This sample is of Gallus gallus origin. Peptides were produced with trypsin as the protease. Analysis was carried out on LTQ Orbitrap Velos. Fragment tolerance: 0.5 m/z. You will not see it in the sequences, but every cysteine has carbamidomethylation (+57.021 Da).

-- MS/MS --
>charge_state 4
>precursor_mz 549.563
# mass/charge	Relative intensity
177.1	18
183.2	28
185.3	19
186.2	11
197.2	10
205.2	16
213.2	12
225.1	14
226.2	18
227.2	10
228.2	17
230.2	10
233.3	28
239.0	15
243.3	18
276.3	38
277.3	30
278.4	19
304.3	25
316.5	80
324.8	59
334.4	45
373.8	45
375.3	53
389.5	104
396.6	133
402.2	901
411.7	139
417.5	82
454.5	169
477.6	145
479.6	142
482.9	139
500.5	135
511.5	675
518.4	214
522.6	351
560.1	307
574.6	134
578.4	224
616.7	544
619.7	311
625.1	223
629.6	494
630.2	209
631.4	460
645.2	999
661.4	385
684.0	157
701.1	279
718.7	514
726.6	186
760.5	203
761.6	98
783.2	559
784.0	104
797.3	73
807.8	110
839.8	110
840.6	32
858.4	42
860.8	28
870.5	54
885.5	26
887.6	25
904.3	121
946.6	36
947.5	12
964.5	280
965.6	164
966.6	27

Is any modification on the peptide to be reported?
No reportable modification.

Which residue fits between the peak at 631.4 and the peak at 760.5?
They sit 129.1 apart, and that matches glutamate (E) (residue mass 129.0).

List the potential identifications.
KPPVKELTQPIGFELEIEK
Chance of being right: 0.99

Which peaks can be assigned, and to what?
- 276.3: y2
- 316.5: y5^2+
- 373.8: b10^3+
- 454.5: y7^2+
- 479.6: b13^3+
- 482.9: y8^2+
- 511.5: b9^2+
- 518.4: y4
- 522.6: b14^3+
- 560.1: b10^2+
- 616.7: b11^2+
- 625.1: y16^3+
- 631.4: y5
- 645.2: b12^2+
- 661.4: b6-18
- 684.0: b18^3+ or y18-18^3+
- 718.7: b13^2+
- 760.5: y6
- 761.6: y6 isotope
- 783.2: b14^2+
- 839.8: b15^2+
- 887.6: y15^2+
- 904.3: b16^2+
- 946.6: y8-18
- 947.5: y8-18 isotope
- 964.5: y8
- 965.6: y8 isotope

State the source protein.
Targeting protein for Xklp2 (RCJMB04_27p20, Q5ZIC6), residues 419 to 437; the same sequence is also encoded elsewhere (other genes: 2).

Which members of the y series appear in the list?
y2, y4, y5, y6, y7, y8, y15 and y16.

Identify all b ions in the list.
b9, b10, b11, b12, b13, b14, b15 and b16.

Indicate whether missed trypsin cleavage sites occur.
Missed sites: 1, after K5.